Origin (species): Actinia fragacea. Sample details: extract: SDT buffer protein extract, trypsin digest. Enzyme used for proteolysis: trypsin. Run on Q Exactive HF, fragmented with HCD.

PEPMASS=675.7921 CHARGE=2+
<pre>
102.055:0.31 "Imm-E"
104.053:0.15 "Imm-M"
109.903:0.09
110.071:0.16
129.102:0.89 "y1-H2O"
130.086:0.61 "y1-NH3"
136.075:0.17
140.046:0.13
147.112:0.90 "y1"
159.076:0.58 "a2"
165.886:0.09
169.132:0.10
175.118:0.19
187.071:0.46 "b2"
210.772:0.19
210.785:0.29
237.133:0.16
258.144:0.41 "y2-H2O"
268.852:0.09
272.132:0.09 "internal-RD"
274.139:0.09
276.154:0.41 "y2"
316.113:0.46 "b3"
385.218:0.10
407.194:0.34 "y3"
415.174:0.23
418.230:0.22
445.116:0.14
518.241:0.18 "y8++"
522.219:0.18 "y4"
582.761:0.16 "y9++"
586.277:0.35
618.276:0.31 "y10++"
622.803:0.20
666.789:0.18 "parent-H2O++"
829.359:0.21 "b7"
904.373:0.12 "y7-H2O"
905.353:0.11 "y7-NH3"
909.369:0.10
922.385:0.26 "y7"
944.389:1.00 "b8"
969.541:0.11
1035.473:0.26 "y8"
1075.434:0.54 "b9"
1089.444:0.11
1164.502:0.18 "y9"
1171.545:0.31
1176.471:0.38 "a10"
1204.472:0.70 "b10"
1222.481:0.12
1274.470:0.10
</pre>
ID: DAEIERDDMEK
ID confidence: confident
Other candidates: none
Mods: none
Calculated monoisotopic mass: 1349.5769 Da
Precursor error: -5.4 ppm
Share of listed intensity explained: 73%
Bonds covered: 8 of 10
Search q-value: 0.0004
Protein match: GRIP and coiled-coil domain-containing protein 2-like (LOC116301995, A0A6P8IJG5)
Order not fixed by the main ion series: E5-D7